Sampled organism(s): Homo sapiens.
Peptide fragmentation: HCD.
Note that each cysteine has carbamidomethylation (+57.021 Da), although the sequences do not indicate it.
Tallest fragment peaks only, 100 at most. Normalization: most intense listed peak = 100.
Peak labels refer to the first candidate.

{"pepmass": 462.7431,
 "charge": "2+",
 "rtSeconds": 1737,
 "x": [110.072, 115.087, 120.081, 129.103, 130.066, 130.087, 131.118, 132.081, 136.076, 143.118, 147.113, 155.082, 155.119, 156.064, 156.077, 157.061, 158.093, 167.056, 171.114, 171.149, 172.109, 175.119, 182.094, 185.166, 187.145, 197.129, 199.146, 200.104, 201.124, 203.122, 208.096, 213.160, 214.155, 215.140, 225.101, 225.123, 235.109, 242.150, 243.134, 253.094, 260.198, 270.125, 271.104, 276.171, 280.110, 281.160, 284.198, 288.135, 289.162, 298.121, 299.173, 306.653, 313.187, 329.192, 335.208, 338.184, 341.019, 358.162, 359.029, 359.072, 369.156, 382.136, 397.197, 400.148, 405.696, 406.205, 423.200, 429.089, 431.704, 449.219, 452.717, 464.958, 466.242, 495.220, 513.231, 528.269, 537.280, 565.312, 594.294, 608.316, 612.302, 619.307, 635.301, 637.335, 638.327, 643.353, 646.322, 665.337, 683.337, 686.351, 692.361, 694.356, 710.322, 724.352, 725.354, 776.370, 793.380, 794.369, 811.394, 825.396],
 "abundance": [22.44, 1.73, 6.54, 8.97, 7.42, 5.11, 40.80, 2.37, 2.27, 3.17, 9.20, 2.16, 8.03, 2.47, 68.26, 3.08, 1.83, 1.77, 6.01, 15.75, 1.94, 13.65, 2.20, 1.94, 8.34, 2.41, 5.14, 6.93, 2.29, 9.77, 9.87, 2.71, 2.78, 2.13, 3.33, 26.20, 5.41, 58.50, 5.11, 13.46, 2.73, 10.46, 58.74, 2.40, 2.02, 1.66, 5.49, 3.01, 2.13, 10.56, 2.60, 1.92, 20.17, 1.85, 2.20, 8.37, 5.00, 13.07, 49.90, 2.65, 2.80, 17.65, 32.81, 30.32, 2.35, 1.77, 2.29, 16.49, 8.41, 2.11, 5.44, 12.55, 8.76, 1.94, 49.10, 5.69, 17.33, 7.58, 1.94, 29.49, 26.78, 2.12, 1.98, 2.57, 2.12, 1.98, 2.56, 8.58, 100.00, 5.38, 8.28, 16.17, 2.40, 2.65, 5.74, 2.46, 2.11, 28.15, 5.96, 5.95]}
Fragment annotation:
- y(1) +H, 156.077
- y(2) +D, 271.104
- y(3) +E, 400.148
- y(4) +L, 513.231
- y(5) +V, 612.302
- y(5)++, 306.653
- y(6) +A, 683.337
- y(7) +Q, 811.394
- y(7)++, 406.205
- b(2) +IQ, 242.150
- b(3) +A, 313.187
- y(2)-H2O, 253.094
- y(3)-H2O, 382.136
- y(4)-H2O, 495.220
- y(5)-H2O, 594.294
- y(7)-H2O, 793.380
- y(7)-NH3, 794.369
- y(7)-H2O++, 397.197
- b(2)-NH3, 225.123
- a(2), 214.155
- internal AV-CO, 143.118
- internal AV, 171.114
- internal QA-CO, 172.109
- internal VL-CO, 185.166
- internal QA, 200.104
- internal VL, 213.160
- internal LE-CO, 215.140
- internal LE, 243.134
- internal AVL, 284.198
- internal QAV, 299.173
- internal LED, 358.162
- imm. H, 110.072
Candidates:
#1 IQAVLEDH, 0.99
Elemental formula: C40H65N11O14 | Calculated monoisotopic mass: 923.4712 Da | Precursor error: +0.4 ppm | From protein: Telomerase-binding protein EST1A (SMG6, Q86US8) | Location: 1226-1233 | Precursor neutral mass: 923.472 Da | Order not fixed by the main ion series: none